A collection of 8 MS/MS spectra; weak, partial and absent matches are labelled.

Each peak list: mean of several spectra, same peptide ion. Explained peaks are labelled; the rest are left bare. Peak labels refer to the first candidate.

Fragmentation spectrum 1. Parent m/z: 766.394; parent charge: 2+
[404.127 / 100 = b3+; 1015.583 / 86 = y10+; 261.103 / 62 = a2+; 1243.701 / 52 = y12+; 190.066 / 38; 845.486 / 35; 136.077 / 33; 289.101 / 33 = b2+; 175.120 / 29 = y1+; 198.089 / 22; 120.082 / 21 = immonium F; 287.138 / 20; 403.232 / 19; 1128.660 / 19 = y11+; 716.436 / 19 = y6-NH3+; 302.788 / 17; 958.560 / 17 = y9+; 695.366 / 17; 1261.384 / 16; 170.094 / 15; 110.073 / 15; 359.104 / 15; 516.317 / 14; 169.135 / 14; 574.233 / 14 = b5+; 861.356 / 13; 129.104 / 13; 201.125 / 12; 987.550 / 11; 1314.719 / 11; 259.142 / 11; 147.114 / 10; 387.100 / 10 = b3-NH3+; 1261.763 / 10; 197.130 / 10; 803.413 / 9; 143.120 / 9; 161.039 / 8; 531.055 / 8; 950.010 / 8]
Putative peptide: C(cam)QDLGPGAFRLAAR (90%)

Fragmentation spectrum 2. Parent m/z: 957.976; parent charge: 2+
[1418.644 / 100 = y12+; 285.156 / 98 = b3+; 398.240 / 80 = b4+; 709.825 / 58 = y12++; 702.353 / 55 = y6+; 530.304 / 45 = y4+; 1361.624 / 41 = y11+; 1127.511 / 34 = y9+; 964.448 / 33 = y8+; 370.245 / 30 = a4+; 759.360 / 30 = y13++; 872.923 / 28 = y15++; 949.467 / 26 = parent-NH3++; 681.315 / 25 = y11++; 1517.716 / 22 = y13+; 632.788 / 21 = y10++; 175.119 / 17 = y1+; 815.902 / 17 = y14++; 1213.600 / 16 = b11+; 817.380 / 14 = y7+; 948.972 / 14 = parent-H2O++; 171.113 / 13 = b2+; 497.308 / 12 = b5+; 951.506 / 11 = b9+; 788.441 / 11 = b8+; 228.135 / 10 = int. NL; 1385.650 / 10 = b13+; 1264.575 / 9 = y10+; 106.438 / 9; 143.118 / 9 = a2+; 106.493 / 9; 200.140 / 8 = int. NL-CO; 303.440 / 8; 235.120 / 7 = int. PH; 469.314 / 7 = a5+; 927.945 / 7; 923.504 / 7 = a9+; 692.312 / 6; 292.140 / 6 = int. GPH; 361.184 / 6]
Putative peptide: AVNLVGPHYFDGDNQLR (99%)

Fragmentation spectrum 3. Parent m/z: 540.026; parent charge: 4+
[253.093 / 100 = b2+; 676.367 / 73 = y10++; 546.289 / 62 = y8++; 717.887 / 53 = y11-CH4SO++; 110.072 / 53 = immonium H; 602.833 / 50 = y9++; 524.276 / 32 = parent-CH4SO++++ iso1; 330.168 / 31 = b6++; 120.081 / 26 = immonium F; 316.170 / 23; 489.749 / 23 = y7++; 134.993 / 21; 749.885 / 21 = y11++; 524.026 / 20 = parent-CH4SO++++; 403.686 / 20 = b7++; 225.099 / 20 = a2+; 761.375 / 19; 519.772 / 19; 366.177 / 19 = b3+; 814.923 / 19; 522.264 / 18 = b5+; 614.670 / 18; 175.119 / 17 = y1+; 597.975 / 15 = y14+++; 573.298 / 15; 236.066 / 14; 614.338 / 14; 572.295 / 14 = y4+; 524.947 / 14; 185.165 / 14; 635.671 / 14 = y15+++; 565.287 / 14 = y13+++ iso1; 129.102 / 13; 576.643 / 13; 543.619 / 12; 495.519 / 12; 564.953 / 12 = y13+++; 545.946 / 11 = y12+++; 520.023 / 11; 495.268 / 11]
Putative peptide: DHIVGHM(ox)FLISYRPNWR (99%)

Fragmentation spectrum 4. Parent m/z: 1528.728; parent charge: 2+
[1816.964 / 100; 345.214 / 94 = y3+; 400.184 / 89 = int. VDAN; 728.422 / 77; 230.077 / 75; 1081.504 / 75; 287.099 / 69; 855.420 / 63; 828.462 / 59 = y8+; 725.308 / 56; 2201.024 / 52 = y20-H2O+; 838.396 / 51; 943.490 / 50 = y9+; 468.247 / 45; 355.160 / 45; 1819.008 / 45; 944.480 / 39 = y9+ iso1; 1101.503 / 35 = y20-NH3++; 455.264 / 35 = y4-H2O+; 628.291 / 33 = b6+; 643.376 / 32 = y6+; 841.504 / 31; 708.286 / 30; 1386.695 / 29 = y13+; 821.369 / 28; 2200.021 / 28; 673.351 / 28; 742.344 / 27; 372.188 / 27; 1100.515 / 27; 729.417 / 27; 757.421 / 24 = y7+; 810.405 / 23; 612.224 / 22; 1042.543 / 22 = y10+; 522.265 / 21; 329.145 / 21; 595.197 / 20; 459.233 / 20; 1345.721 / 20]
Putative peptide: DGLIDNLPQGC(cam)C(cam)VEVAC(cam)LVDANGIQPTK (90%)
Source protein: Alpha-galactosidase (melA, P06720)
Residues: 350-377

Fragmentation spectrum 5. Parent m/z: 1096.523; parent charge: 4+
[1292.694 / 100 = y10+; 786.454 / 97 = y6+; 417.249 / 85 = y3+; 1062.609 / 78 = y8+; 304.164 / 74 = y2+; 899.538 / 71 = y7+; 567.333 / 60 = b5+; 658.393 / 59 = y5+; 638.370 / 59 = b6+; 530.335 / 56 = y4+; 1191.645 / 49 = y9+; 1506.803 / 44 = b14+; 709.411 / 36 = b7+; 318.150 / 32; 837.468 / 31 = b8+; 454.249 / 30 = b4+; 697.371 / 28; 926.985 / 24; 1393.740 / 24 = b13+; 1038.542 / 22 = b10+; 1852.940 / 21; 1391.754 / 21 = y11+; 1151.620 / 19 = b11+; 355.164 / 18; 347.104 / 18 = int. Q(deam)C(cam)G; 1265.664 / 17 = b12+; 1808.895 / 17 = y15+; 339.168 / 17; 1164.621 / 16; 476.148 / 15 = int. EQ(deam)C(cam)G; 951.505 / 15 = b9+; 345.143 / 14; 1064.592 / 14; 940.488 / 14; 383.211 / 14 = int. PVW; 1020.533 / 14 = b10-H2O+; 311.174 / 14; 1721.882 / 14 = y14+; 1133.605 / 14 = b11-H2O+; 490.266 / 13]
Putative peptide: APVWLAAQNSLNQLSEQ(deam)C(cam)GEEFTSSQDVTEYLQQLLER (75%); or APVWLAAQNSLN(deam)QLSEQC(cam)GEEFTSSQDVTEYLQQLLER (20%); or APVWLAAQNSLNQLSEQC(cam)GEEFTSSQ(deam)DVTEYLQQLLER (5%)
Localization is not certain.
Source protein: Chromosome partition protein MukB (mukB, P22523)
Residues: 601-638

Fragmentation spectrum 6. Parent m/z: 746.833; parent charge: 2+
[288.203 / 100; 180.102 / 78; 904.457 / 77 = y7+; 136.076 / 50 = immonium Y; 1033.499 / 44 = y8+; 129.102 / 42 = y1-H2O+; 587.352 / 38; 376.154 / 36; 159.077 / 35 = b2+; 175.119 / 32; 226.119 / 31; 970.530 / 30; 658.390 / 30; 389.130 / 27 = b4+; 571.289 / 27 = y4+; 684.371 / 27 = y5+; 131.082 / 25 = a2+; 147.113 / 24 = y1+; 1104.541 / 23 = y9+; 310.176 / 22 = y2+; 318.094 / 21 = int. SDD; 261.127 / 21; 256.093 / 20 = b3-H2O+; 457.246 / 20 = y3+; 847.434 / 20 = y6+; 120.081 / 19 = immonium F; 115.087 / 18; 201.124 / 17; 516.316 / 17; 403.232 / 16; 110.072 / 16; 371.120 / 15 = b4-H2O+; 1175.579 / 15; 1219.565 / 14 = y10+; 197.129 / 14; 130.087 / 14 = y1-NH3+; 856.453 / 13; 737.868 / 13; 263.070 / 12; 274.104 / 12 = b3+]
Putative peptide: ASDDAEGYLNFYK (99%)

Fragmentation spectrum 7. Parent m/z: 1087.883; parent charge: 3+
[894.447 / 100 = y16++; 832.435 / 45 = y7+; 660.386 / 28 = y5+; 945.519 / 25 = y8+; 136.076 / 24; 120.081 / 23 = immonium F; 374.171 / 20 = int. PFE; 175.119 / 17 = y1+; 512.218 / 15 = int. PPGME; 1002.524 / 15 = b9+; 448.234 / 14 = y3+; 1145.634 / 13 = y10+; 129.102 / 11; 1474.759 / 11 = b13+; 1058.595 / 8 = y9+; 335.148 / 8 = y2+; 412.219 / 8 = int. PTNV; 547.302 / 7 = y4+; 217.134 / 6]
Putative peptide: DKPTNVLSFPFEVPPGMEMSLLGDLVIC(cam)R (90%)
Source protein: Endoribonuclease YbeY (ybeY, P0A898)
Residues: 62-90

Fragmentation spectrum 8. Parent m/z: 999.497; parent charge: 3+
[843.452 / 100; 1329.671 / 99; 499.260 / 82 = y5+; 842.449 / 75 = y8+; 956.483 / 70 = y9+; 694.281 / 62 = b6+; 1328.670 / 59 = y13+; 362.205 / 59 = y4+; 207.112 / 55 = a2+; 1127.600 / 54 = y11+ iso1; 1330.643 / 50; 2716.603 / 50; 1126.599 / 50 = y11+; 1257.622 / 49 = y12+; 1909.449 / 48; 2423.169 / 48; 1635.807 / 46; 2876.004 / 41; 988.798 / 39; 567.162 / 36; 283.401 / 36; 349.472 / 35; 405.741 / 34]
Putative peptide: AYGC(cam)ELLVHKN(deam)PEGVAMGINPFVHGSAK (90%)
Source protein: Sulfate adenylyltransferase subunit 2 (cysD, P21156)
Residues: 82-109

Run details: The sample was sourced from Escherichia coli. Fragmentation by HCD.